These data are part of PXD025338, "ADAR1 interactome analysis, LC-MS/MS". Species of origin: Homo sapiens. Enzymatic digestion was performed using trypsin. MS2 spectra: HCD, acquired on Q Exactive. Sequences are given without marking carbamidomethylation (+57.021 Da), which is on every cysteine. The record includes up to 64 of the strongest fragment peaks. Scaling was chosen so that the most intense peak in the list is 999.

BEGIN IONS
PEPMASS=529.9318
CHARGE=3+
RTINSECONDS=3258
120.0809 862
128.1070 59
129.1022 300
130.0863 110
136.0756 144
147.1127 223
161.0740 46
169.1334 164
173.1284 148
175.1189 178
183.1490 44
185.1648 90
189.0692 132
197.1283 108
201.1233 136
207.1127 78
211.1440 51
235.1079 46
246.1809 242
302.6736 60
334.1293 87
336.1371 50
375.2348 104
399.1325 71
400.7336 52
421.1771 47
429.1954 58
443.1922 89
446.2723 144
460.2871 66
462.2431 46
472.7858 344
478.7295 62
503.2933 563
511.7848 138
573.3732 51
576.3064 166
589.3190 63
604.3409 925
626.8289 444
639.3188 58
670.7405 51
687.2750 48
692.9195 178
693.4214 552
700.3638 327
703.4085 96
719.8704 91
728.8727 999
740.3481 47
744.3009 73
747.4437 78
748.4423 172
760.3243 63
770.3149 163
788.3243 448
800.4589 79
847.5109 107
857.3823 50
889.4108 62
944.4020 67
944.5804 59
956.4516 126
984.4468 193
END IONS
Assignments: 175.1189 = y1 | 375.2348 = y3 | 446.2723 = y4 | 503.2933 = y5 | 604.3409 = y6 | 302.6736 = y6^2+ | 703.4085 = y7 | 800.4589 = y8 | 400.7336 = y8^2+ | 576.3064 = y11^2+ | 626.8289 = y12^2+ | 700.3638 = y13^2+ | 728.8727 = y14^2+ | 189.0692 = b2 | 336.1371 = b3 | 687.2750 = b6 | 788.3243 = b7 | 984.4468 = b9 | 719.8704 = y14-18^2+ | 770.3149 = b7-18 | 161.0740 = a2 | 956.4516 = a9 | 169.1334 = int PV-28 | 173.1284 = int VT-28 | 197.1283 = int PV | 201.1233 = int VT | 120.0809 = immonium F
Likeliest peptide: MGFTEVTPVTGASLR plus a sodium ion in place of a proton (+21.982 Da), site not determined
Posterior probability: 90%
Species: Homo sapiens; Observed mass: 1586.774 Da